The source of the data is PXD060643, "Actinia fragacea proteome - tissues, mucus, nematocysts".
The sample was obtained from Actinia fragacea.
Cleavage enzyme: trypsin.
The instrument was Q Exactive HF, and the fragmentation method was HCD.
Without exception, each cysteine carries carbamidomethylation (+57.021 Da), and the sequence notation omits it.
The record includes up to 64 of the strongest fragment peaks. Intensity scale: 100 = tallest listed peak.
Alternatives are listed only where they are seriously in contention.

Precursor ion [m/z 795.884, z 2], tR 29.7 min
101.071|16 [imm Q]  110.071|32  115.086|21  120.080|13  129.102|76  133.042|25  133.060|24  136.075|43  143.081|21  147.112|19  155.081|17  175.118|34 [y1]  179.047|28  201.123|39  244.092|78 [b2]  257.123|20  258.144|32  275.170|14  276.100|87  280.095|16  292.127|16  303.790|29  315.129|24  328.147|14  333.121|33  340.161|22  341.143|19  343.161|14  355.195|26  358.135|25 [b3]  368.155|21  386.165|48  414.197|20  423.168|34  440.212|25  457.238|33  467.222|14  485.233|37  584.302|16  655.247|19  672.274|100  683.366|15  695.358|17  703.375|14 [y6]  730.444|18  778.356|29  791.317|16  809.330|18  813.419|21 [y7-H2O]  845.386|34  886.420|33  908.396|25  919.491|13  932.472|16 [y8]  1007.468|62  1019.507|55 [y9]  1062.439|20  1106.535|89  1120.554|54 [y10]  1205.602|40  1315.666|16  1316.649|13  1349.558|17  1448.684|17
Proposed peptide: DQNLTSTQEQLSAR - near certain, 99%
Mods: none; Formula: C63H107N21O27; Calculated monoisotopic mass: 1589.7645 Da